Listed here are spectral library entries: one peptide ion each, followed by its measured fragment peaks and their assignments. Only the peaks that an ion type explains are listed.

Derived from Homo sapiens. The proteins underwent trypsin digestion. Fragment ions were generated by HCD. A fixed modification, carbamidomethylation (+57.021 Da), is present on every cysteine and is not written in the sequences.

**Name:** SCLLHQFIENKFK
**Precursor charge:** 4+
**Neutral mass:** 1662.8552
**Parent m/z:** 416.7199
Mass  RelativeIntensity  assignment
102.055  16  imm E
110.071  53  imm H
120.081  61  imm F
129.102  100  y1-H2O
130.086  33  y1-NH3
133.043  25  imm C(cam)
147.112  43  y1
248.070  33  b2
268.662  15  y4++
294.181  30  y2
526.273  16  int LHQF
536.320  20  y4
595.817  26  y9++
647.355  14  y5-H2O
652.359  16  y10++
665.360  40  y5
//
Estimated confidence: 99%

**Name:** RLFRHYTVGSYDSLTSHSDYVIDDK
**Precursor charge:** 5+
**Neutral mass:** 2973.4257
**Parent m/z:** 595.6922
Mass  RelativeIntensity  assignment
110.071  11  imm H
129.102  15  y1-H2O
130.086  10  y1-NH3
136.075  100  imm Y
147.112  19  y1
262.139  41  y2
279.097  10  int YD
377.166  20  y3
487.768  12  b7++
490.249  25  y4
537.307  10  b8++
546.252  16  y9++
565.813  26  b9++
589.768  10  y10++
600.324  46  b10-H2O++
609.330  63  b10++
640.292  36  y11++
690.861  22  b11++
696.833  13  y12++
740.349  22  y13++
741.685  14  b19+++
748.373  42  b12++
782.884  22  b13-H2O++
791.889  13  b13++
797.863  18  y14++
954.437  17  y8
//
Estimated confidence: 99%

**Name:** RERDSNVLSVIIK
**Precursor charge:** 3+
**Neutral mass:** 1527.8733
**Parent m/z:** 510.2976
Mass  RelativeIntensity  assignment
129.102  25  y1-H2O
130.086  26  y1-NH3
147.112  38  y1
242.186  3  y2-H2O
260.196  19  y2
279.143  9  b4++
373.281  2  y3
429.213  4  b7++
485.755  6  b8++
504.623  3  precursor-NH3+++
520.268  10  b9-H2O++
529.272  39  b9++
557.279  4  b4
559.381  3  y5
569.800  17  b10-H2O++
578.806  100  b10++
626.837  2  b11-NH3++
635.348  95  b11++
677.888  3  y12-H2O++
691.890  19  b12++
741.328  2  b6-NH3
1156.607  3  b10
//
Estimated confidence: 99%